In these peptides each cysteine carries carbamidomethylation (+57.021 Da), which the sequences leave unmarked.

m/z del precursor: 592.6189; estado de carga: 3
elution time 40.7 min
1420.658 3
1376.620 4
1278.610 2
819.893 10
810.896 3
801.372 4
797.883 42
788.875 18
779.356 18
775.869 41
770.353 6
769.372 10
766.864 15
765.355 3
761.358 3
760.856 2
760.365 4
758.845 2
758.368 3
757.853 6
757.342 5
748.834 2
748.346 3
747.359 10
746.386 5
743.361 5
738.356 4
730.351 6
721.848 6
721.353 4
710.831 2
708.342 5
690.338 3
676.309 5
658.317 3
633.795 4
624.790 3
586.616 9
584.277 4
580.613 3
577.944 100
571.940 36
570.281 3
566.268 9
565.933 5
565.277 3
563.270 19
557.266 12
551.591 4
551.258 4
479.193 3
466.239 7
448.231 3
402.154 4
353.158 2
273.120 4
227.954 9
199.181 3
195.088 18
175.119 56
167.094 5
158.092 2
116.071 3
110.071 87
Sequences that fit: unknown

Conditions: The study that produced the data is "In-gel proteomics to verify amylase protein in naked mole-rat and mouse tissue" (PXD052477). Species in the dataset: Mus musculus and Heterocephalus glaber. Sample conditions: extract: in-gel tryptic digest. Digestion was done with trypsin. MS instrument: Orbitrap Exploris 480 | fragmentation: HCD.